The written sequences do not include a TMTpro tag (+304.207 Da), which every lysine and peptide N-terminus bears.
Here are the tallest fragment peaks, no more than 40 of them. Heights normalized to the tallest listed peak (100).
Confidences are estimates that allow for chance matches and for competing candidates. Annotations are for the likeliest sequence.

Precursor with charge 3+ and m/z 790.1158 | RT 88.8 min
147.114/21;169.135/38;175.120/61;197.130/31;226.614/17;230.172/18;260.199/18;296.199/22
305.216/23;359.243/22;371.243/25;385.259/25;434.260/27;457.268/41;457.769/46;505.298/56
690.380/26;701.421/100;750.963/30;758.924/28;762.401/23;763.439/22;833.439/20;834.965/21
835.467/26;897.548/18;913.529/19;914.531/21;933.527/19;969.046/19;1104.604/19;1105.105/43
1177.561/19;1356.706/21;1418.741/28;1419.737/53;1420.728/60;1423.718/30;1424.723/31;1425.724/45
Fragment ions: y1 = 175.120, y3 = 385.259, y6(2+) = 371.243, y8 = 913.529, y8(2+) = 457.268, b1 = 434.260, b2 = 505.298, b4 = 701.421, b6 = 897.548, internal VPV = 296.199, whole tag = 305.216, y8(2+) isotope = 457.769, y8 isotope = 914.531
Candidate: EAPVPVVVSSADGDTVRPLR
Chance of being right: 90%
Molecular formula: C97[13C]7H175N27[15N]2O33; Theoretical neutral mass: 2367.3083 Da; Precursor error: +7.3 ppm; Explained intensity: 39%; Bond coverage: 8 of 19; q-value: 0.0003; From protein: Serine/threonine-protein kinase LMTK3 (Lmtk3, Q5XJV6); Protein positions: 1272-1291; Neutral mass: 2367.326 Da

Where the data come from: Origin (species): Mus musculus. The proteins were cleaved with trypsin. Acquired on Orbitrap Exploris 480 with HCD.